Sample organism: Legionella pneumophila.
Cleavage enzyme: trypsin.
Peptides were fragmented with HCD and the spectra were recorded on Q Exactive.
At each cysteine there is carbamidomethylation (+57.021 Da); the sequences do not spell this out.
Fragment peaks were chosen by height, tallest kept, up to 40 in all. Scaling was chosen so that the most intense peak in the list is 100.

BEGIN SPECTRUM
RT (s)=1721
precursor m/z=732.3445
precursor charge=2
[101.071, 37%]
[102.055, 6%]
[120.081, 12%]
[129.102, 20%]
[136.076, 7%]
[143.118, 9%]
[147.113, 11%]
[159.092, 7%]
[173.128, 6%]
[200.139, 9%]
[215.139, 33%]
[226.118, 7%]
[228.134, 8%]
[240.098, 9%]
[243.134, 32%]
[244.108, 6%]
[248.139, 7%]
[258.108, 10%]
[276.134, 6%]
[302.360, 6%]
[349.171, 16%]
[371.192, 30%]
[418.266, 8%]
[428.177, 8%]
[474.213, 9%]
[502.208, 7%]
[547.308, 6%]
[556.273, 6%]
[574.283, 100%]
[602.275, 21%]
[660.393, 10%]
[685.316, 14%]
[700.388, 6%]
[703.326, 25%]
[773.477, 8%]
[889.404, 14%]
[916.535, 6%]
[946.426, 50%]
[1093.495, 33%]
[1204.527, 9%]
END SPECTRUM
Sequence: LEQFGWEPQSDK - 99%
PTMs: none; Molecular formula: C66H94N16O22; Bonds covered: 8 of 11; Precursor neutral mass: 1462.674 Da
What each peak is: 101.071 Q immonium, 102.055 E immonium, 120.081 F immonium, 129.102 y1-H2O, 147.113 y1, 159.092 W immonium, 215.139 a2, 226.118 internal PQ, 240.098 internal EQ-H2O, 243.134 b2, 244.108 internal GW, 248.139 internal QF-CO, 258.108 internal EQ, 276.134 internal QF, 349.171 y3, 371.192 b3, 428.177 internal PQSD, 556.273 y5-H2O, 574.283 y5, 602.275 y10-H2O²⁺, 685.316 y6-H2O, 703.326 y6, 889.404 y7, 946.426 y8, 1093.495 y9, 1204.527 y10-NH3